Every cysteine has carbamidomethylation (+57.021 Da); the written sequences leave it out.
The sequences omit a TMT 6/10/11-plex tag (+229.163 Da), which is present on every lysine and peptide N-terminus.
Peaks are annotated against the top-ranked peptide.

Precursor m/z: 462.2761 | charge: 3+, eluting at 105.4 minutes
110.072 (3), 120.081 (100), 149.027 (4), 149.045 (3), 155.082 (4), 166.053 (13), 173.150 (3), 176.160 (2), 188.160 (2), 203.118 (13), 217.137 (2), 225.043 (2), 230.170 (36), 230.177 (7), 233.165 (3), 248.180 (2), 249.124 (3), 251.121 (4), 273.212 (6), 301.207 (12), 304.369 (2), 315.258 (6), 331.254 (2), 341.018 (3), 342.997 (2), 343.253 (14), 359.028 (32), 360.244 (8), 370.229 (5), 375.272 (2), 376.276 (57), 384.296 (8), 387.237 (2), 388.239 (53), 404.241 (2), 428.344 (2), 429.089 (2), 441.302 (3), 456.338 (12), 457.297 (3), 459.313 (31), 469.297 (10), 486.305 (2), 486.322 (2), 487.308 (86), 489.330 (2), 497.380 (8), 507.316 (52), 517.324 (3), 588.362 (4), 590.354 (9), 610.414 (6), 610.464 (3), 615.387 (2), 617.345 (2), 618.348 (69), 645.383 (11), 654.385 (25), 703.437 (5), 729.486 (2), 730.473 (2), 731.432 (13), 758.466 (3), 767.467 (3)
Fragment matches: {"y1": 376.276, "y2": 507.316, "y3": 654.385, "y4": 767.467, "b1": 301.207, "b2": 388.239, "b3": 487.308, "b4": 618.348, "b5": 731.432, "b2-18": 370.229, "b3-18": 469.297, "a1": 273.212, "a2": 360.244, "a3": 459.313, "a4": 590.354, "a5": 703.437, "Imm-F": 120.081, "whole tag": 230.170}
Assignment: ASVMLFMK
Conf.: very high
Mods: only the fixed ones
Error: +2.9 ppm
Matched intensity: 73%
Cleavages seen: 7 of 7
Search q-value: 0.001
From protein: Glutaredoxin-3 (GLRX3, O76003)
Position in protein: 246-253
Organism: Homo sapiens
Residues whose order the peaks leave open: none

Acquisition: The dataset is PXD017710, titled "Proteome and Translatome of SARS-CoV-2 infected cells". Taxon: Homo sapiens. Experimental condition: run type: fraction series; material: cells; fraction: 8. The protein sample was treated with trypsin for digestion. MS/MS on Q Exactive HF, fragmentation by HCD.